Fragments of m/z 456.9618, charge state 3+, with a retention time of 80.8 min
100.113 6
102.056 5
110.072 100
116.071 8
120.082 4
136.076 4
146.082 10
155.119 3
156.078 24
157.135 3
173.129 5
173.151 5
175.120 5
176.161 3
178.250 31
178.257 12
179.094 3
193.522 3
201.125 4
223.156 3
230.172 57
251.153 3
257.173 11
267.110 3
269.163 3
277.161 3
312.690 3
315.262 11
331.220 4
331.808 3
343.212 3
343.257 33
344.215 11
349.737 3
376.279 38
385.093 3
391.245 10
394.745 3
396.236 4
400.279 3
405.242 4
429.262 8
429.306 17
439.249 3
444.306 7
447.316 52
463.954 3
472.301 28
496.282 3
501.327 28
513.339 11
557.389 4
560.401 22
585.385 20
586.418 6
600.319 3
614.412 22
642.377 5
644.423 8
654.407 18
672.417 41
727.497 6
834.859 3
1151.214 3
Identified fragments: 102.056: E immonium, 110.072: H immonium, 173.129: int LS-CO, 201.125: int LS, 223.156: int HL-CO, 230.172: tag ion, 251.153: int HL, 315.262: a1, 343.257: b1, 376.279: y1, 396.236: b5-H2O 2+, 405.242: b5 2+, 429.306: y2-H2O, 444.306: a2, 447.316: y2, 472.301: b2, 557.389: a3, 560.401: y3, 585.385: b3, 644.423: a4, 654.407: b4-H2O, 672.417: b4
Best match: (+229.16)-LELSHLAK(+229.16) 99%
Modified residues: a TMT 6/10/11-plex tag on the N-terminus and a TMT 6/10/11-plex tag on K8
Molecular formula: C57[13C]8H111N13[15N]2O16
Monoisotopic mass: 1367.8542 Da
Mass error: +6.8 ppm
Matched intensity: 63%
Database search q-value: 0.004
Source protein: Type I-B CRISPR-associated protein Cas8b/Csh1 (Dhaf_3939, B8FSG5)
Protein positions: 549-556
Neutral mass: 1367.864 Da

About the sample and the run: The biological source of the sample is Desulfitobacterium hafniense DCB-2. The sample: strain: DCB-2; material: cells; extract: OFF-Gel peptide fraction; fraction: 10. The sample was digested using trypsin. Acquisition details: instrument Orbitrap Fusion Lumos, fragmentation HCD.